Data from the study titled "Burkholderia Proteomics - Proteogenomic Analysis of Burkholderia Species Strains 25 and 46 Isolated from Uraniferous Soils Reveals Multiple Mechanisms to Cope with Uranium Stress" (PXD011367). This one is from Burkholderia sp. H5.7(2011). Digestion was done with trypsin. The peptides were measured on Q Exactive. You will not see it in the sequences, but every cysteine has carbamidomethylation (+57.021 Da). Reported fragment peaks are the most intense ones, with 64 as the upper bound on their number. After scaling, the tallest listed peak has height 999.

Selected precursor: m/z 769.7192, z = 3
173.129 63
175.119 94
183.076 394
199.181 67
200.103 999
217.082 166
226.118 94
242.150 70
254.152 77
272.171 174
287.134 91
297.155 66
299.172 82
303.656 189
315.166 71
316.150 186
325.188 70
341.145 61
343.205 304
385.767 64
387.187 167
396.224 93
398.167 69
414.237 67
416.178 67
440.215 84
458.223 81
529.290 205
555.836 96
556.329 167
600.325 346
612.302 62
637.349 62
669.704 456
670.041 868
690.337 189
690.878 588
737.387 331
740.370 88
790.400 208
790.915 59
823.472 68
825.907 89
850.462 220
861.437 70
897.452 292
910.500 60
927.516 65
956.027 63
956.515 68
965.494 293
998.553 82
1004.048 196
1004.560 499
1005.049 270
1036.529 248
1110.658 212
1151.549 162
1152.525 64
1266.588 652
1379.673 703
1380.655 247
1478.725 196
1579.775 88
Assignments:
175.119 → y1
272.171 → y2
343.205 → y3
529.290 → y4
600.325 → y5
737.387 → y6
850.462 → y7
965.494 → y8
1036.529 → y9
1151.549 → y10
1266.588 → y11
1379.673 → y12
690.337 → y12^2+
1478.725 → y13
1579.775 → y14
790.400 → y14^2+
825.907 → y15^2+
861.437 → y16^2+
200.103 → b2
287.134 → b3
416.178 → b4
183.076 → b2-NH3
398.167 → b4-H2O
217.082 → int(SE)
242.150 → int(VAA)
315.166 → int(AAAT)
316.150 → int(SEV)
387.187 → int(SEVA)
Best hit: AQSEVAAATVIDDADIHAWAPR
Reliability: almost certain
Mods: none
Elemental formula: C100H155N29O34
Monoisotopic mass: 2306.1291 Da
Error: +2.9 ppm
Neutral mass: 2306.136 Da